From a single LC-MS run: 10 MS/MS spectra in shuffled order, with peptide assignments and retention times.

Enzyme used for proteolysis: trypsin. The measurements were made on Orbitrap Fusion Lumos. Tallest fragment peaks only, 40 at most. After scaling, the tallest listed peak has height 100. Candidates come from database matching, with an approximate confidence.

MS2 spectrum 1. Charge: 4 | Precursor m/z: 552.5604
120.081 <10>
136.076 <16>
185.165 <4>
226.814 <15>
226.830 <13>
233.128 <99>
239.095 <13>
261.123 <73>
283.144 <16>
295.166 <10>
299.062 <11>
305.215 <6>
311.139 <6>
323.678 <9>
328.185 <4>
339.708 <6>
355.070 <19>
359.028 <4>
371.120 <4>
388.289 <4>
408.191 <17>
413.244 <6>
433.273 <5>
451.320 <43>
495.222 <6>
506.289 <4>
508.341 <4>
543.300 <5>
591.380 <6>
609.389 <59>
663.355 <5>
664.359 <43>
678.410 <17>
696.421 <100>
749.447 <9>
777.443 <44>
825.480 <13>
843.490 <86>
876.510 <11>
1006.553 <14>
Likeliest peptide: (tmtpro)-SNTGLVIDPYFSGTK(tmtpro)
Posterior probability: 0.99
Fragment annotation:
ion	m/z
y1	451.320
y3	609.389
y4	696.421
y5	843.490
y6	1006.553
b2	506.289
b4	664.359
b5	777.443
b6	876.510
y3-H2O	591.380
y4-H2O	678.410
y4-H2O(2+)	339.708
y5-H2O	825.480
y5-H2O(2+)	413.244
y7-H2O(2+)	543.300
a5	749.447
internal PY-CO	233.128
internal PY	261.123
internal YF-CO	283.144
internal YF	311.139
internal VID	328.185
internal PYF	408.191
internal PYFS	495.222
imm. F	120.081
imm. Y	136.076
tag ion	305.215
Elution time: 78.8 minutes

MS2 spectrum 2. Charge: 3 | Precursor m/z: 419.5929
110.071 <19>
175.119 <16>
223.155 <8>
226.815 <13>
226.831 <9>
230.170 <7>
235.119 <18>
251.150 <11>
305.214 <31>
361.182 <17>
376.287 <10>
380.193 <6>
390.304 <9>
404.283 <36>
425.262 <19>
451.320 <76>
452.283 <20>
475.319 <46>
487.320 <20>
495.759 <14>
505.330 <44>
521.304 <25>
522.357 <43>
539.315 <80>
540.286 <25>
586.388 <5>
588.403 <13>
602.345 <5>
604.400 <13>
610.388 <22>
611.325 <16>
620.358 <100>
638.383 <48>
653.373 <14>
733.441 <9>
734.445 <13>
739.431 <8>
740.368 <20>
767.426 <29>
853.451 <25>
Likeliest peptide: (tmtpro)-ISVIDLHR
Posterior probability: 0.95
Fragment annotation:
ion	m/z
y1	175.119
y3	425.262
y4	540.286
y5	653.373
b2	505.330
b3	604.400
b2-H2O	487.320
b3-H2O	586.388
a1	390.304
imm. H	110.071
tag ion	305.214
Another precursor seems to contribute: (tmtpro)-VALPHLEHLGER (4+), giving y3 361.182, b2 475.319, b3 588.403, y5 611.325, y6 740.368, y7 853.451
Elution time: 61.0 minutes

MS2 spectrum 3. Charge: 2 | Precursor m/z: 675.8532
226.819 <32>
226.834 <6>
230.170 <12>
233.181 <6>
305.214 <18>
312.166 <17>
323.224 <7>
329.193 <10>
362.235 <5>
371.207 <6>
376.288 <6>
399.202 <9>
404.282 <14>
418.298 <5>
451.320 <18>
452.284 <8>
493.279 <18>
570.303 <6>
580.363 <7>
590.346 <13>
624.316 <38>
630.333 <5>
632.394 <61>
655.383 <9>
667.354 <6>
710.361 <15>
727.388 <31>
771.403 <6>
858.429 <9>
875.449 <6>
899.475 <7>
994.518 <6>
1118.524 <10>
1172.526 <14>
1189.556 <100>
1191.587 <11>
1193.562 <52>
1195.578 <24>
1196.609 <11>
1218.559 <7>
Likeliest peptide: (tmtpro)-GMMPPGFPGR
Posterior probability: 0.99
Fragment annotation:
ion	m/z
y3	329.193
y6	630.333
y7	727.388
y8	858.429
b1	362.235
b2	493.279
b3	624.316
b6	875.449
y3-NH3	312.166
y7-NH3	710.361
internal PPGF	399.202
tag ion	305.214
Elution time: 65.7 minutes

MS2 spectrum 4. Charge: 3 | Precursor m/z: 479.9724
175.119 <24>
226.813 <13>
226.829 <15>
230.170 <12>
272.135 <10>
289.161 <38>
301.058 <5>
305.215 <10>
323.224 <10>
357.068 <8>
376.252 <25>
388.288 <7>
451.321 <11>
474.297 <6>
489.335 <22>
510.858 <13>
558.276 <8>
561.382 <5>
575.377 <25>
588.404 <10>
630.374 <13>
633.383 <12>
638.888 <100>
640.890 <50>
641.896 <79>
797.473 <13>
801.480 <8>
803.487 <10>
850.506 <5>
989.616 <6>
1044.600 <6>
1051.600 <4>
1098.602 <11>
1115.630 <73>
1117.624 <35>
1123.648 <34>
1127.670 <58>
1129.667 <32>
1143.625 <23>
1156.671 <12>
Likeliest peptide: (tmtpro)-AIVK(tmtpro)ENR
Posterior probability: 0.99
Fragment annotation:
ion	m/z
y1	175.119
y2	289.161
y4	850.506
b1	376.252
b2	489.335
b3	588.404
b4(2+)	510.858
b5(2+)	575.377
y2-NH3	272.135
precursor-NH3(3+)	474.297
tag ion	305.215
Elution time: 39.4 minutes

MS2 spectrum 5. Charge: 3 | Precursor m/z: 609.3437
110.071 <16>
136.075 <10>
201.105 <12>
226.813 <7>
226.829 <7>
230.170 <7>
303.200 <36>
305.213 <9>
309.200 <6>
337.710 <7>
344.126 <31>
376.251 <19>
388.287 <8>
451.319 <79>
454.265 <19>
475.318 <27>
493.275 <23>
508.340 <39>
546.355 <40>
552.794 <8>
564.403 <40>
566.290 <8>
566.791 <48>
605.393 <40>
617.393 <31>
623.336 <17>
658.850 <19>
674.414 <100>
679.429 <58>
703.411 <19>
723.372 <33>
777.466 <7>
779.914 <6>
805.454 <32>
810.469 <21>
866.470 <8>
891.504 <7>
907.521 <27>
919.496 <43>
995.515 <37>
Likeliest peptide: (tmtpro)-AVAAGMNPMDLK(tmtpro)
Posterior probability: 0.99
Fragment annotation:
ion	m/z
y1	451.319
y2	564.403
y3	679.429
y4	810.469
y5	907.521
y5(2+)	454.265
b1	376.251
b2	475.318
b3	546.355
b4	617.393
b5	674.414
b6	805.454
b7	919.496
a7	891.504
internal PMD	344.126
tag ion	305.213
Another precursor seems to contribute: (tmtpro)-GMPLYEHIAELNGTPGK(tmtpro) (4+), giving b2 493.275, y2 508.340, y3 605.393, b4 703.411, b5 866.470, b6 995.515
Elution time: 73.7 minutes

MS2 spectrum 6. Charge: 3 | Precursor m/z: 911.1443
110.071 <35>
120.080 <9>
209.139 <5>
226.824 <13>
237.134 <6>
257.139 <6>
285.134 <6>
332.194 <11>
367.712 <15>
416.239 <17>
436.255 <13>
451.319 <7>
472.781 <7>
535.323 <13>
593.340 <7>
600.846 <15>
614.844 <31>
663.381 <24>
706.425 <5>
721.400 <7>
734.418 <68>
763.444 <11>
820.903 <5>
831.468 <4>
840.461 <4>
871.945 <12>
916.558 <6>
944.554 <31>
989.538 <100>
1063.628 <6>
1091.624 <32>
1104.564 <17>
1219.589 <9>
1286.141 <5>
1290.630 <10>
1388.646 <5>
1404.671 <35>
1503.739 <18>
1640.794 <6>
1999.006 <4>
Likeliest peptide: (tmtpro)-MVQAPIFHVNADDPEAVAFVTR
Posterior probability: 0.99
Fragment annotation:
ion	m/z
y5	593.340
y7	763.444
y9	989.538
y10	1104.564
y11	1219.589
y12	1290.630
y13	1404.671
y14	1503.739
y15	1640.794
y15(2+)	820.903
b1	436.255
b2	535.323
b3	663.381
b4	734.418
b5	831.468
b6	944.554
b7	1091.624
b8(2+)	614.844
b10(2+)	721.400
b13(2+)	871.945
a4	706.425
a6	916.558
a7	1063.628
internal HV-CO	209.139
internal HV	237.134
internal FH-CO	257.139
internal FH	285.134
imm. H	110.071
imm. F	120.080
Elution time: 83.6 minutes

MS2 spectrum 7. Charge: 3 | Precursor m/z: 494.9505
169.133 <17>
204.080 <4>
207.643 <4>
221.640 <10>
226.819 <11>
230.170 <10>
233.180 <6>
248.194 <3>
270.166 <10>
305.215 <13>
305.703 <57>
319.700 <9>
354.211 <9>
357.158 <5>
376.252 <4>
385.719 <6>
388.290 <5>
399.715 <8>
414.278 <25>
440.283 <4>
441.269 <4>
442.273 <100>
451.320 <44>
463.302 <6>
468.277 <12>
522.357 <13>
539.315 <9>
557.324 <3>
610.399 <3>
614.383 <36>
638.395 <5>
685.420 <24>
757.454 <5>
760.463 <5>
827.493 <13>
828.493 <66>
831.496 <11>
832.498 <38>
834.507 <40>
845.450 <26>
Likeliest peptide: (tmtpro)-HPVC(cam)AYK(tmtpro)
Posterior probability: 0.99
Fragment annotation:
ion	m/z
y1	451.320
y2	614.383
y3	685.420
y4	845.450
b1	442.273
b1(2+)	221.640
b2(2+)	270.166
b3	638.395
b3(2+)	319.700
b4(2+)	399.715
a1	414.278
a3	610.399
internal PVC(cam)	357.158
tag ion	305.215
Elution time: 39.1 minutes

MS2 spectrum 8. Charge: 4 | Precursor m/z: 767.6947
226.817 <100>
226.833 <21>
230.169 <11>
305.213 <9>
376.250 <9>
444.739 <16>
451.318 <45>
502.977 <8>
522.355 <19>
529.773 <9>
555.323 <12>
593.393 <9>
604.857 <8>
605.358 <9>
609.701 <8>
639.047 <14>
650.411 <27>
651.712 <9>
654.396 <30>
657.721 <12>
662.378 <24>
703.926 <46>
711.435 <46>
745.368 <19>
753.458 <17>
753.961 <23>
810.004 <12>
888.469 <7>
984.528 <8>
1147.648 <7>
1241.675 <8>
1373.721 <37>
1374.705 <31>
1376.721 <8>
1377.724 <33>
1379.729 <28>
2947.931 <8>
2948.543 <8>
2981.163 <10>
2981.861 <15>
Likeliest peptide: (tmtpro)-EK(tmtpro)GADVVVVLAHSGLSADPYK(tmtpro)
Posterior probability: 0.99
Fragment annotation:
ion	m/z
y1	451.318
y3	711.435
y6	984.528
y9	1241.675
b5(2+)	555.323
b6(2+)	604.857
b7(2+)	654.396
b8(2+)	703.926
b9(2+)	753.458
b10(2+)	810.004
b12(3+)	609.701
b14(3+)	657.721
tag ion	305.213
b6(2+) iso1	605.358
b9(2+) iso1	753.961
Elution time: 80.0 minutes

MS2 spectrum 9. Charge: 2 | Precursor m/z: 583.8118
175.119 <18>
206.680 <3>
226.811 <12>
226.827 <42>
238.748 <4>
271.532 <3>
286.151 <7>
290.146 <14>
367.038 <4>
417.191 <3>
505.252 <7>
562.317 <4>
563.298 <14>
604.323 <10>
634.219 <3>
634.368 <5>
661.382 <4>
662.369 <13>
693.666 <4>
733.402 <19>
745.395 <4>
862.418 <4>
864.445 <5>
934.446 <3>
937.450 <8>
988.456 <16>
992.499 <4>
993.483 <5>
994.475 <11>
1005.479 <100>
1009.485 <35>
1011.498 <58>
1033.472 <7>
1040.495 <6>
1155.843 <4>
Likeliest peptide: (tmtpro)-EEVAMQR
Posterior probability: 0.99
Fragment annotation:
ion	m/z
y1	175.119
y4	505.252
y5	604.323
b2	563.298
b3	662.369
b4	733.402
b5	864.445
b6	992.499
y2-NH3	286.151
y3-NH3	417.191
a3	634.368
Elution time: 36.0 minutes

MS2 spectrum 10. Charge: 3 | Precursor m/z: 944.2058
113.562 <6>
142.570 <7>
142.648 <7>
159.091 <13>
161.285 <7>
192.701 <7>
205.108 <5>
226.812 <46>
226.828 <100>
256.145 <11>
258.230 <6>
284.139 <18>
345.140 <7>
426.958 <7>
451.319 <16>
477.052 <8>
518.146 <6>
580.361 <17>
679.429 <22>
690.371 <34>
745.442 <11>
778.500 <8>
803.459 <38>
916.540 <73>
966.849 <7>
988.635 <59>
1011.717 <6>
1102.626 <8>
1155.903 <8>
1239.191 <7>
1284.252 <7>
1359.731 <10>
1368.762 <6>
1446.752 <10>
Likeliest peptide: (tmtpro)-AAQDIIWQESPWIPLVVEK(tmtpro)
Posterior probability: 0.99
Fragment annotation:
ion	m/z
y1	451.319
y2	580.361
y3	679.429
y4	778.500
y6	988.635
b4	690.371
b5	803.459
b6	916.540
b7	1102.626
b9	1359.731
b10	1446.752
internal PW-CO	256.145
internal PW	284.139
internal QES	345.140
imm. W	159.091
Elution time: 92.8 minutes